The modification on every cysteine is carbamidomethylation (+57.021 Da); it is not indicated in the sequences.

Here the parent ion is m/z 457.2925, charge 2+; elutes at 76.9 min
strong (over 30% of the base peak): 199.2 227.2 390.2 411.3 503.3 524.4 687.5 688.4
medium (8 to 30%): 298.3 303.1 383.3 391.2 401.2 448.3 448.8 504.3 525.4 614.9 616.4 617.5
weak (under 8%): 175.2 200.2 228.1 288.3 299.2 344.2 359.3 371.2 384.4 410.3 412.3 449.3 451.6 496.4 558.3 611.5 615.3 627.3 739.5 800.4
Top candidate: LLALLSQR [99%]
Monoisotopic mass: 912.5757 Da; Intensity explained: 88%; Cleavages seen: 7 of 7; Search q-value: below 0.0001; Protein match: Profilin (AB1Y20_006417, A0AB34ICQ2); Position in protein: 97-104; Protein's organism: Prymnesium parvum; Observed mass: 912.570 Da; Stretches of unproven order: none
Fragment assignments:
175.2  y1
199.2  a2
227.2  b2
298.3  b3
303.1  y2
344.2  y6^2
383.3  a4
390.2  y3
391.2  y3+i
401.2  y7^2
411.3  b4
412.3  b4+i
448.3  parent-H2O^2
496.4  a5
503.3  y4
504.3  y4+i
524.4  b5
525.4  b5+i
611.5  b6
616.4  y5
617.5  y5+i
687.5  y6
688.4  y6+i
739.5  b7
800.4  y7

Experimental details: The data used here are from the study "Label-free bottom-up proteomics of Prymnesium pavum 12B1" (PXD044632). The biological source of the sample is Prymnesium parvum. The sample: strain: 12B1; material: lyophilized cell pellet; extract: tryptic peptides (urea/SDS lysate). Enzymatic digestion was performed using trypsin. Setup: Orbitrap Fusion, CID. Fragment tolerance: 0.5 m/z.